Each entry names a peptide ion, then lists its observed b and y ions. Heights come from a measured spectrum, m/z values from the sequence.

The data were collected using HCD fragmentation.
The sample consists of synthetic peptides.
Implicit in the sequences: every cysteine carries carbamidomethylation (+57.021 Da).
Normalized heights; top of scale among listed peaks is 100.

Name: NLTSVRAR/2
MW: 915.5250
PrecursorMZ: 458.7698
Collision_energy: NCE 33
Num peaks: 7
175.119 100 y1
228.134 12 b2
246.156 16 y2
345.206 6 y6(2+)
401.748 10 y7(2+)
588.358 10 y5
689.405 20 y6

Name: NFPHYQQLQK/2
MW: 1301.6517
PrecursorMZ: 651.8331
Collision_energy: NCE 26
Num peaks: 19
147.113 5 y1
262.119 8 b2
275.171 3 y2
359.171 2 b3
388.255 2 y3
472.751 10 y7(2+)
496.230 2 b4
516.314 2 y4
521.277 100 y8(2+)
594.812 7 y9(2+)
644.373 3 y5
659.294 2 b5
787.352 1 b6
807.436 11 y6
915.411 3 b7
944.495 6 y7
1028.495 4 b8
1041.548 31 y8
1156.553 3 b9

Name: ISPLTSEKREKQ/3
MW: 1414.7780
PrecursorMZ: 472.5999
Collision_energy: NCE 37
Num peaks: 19
147.076 26 y1
201.123 36 b2
275.171 7 y2
298.176 6 b3
344.709 13 y5(2+)
404.214 3 y3
409.230 5 y6(2+)
452.746 27 y7(2+)
503.270 100 y8(2+)
559.812 66 y9(2+)
560.315 47 y4
599.340 13 b6
608.338 55 y10(2+)
651.854 22 y11(2+)
688.410 28 y5
817.453 15 y6
904.485 40 y7
1005.532 65 y8
1118.616 20 y9

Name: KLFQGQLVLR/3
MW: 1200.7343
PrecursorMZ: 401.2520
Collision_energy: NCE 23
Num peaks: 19
175.119 14 y1
194.139 6 y3(2+)
242.186 7 b2
250.681 8 y4(2+)
259.160 10 b4(2+)
287.671 8 b5(2+)
288.203 52 y2
351.700 8 b6(2+)
387.271 100 y3
389.255 12 b3
408.242 4 b7(2+)
480.785 3 y8(2+)
500.355 100 y4
517.313 13 b4
574.335 18 b5
628.414 7 y5
685.436 6 y6
702.393 41 b6
815.477 14 b7

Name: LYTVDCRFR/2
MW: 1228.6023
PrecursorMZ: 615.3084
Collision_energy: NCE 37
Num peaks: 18
175.119 21 y1
277.155 28 b2
319.663 100 y4(2+)
322.187 11 y2
377.177 5 y5(2+)
378.202 10 b3
426.711 6 y6(2+)
477.235 16 y7(2+)
478.288 2 y3
558.766 24 y8(2+)
592.298 1 b5
638.319 12 y4
753.346 6 y5
852.414 4 y6
908.429 6 b7
953.462 5 y7
1055.498 2 b8
1116.526 1 y8

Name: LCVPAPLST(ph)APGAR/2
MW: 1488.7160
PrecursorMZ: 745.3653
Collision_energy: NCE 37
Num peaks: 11
175.119 10 y1
246.156 2 y2
274.122 100 b2
373.190 9 b3
400.230 37 y4
471.267 33 y5
475.229 32 y9(2+)
559.274 3 y11(2+)
739.313 4 y7
949.450 15 y9
1117.540 18 y11

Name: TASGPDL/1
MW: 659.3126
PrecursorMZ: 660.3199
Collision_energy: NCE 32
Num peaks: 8
173.092 10 b2
247.129 10 y2
260.124 2 b3
317.146 2 b4
344.182 100 y3
401.203 32 y4
488.235 24 y5
529.225 3 b6

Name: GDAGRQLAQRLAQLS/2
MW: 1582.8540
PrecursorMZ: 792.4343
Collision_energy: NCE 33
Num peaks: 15
219.134 2 y2
457.215 2 b5
527.281 3 b10(2+)
619.342 2 b12(2+)
683.371 4 b13(2+)
687.415 1 y6
698.358 1 b7
706.410 100 y13(2+)
739.913 5 b14(2+)
769.395 2 b8
815.473 1 y7
886.510 3 y8
897.454 1 b9
999.595 2 y9
1127.653 3 y10

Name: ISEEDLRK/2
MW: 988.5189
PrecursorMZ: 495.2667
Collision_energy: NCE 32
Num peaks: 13
147.113 3 y1
201.123 21 b2
303.214 3 y2
330.166 1 b3
330.687 2 y5(2+)
395.209 11 y6(2+)
416.298 39 y3
438.725 64 y7(2+)
531.325 16 y4
660.367 29 y5
789.410 47 y6
843.421 2 b7
876.442 100 y7

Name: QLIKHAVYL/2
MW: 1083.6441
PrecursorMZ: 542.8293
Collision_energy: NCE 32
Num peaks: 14
132.102 18 y1
242.150 16 b2
295.165 100 y2
346.216 6 b6(2+)
355.234 7 b3
394.234 2 y3
395.750 6 b7(2+)
477.282 6 b8(2+)
691.425 18 b6
730.425 11 y6
790.493 23 b7
843.509 19 y7
953.557 2 b8
956.593 3 y8

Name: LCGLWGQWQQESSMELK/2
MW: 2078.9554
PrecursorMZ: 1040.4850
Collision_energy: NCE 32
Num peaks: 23
147.113 8 y1
260.197 19 y2
274.122 29 b2
331.143 100 b3
389.239 8 y3
444.228 15 b4
520.280 8 y4
607.312 16 y5
630.307 14 b5
687.328 7 b6
694.344 25 y6
815.387 6 b7
818.875 3 y13(2+)
823.387 21 y7
951.445 21 y8
1001.466 4 b8
1079.504 19 y9
1129.525 2 b9
1265.583 30 y10
1393.642 7 y11
1450.663 44 y12
1636.742 21 y13
1806.848 5 y15

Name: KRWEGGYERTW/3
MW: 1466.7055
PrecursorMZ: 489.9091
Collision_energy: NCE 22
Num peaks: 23
205.097 20 y1
285.203 7 b2
300.666 27 b4(2+)
306.145 7 y2
329.177 13 b5(2+)
357.688 20 b6(2+)
377.680 30 y5(2+)
406.190 10 y6(2+)
434.701 13 y7(2+)
439.219 33 b7(2+)
462.246 30 y3
503.741 13 b8(2+)
581.791 13 b9(2+)
591.289 100 y4
600.325 10 b4
632.315 27 b10(2+)
657.347 7 b5
670.313 40 y10(2+)
714.368 10 b6
754.352 27 y5
811.373 20 y6
868.395 27 y7
877.432 3 b7

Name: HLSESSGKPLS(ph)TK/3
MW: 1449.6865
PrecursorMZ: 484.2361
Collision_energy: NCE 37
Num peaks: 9
147.113 36 y1
248.160 12 y2
251.150 100 b2
338.182 19 b3
467.225 29 b4
625.296 8 y5
641.289 10 b6
698.310 19 b7
826.405 10 b8

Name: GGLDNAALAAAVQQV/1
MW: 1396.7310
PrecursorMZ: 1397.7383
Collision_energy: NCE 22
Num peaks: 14
374.203 3 y3
599.278 3 b7
615.346 9 y6
686.383 21 y7
712.362 7 b8
783.400 24 b9
799.467 10 y8
854.437 39 b10
870.504 8 y9
925.474 57 b11
941.541 2 y10
1024.542 100 b12
1152.601 43 b13
1280.659 48 b14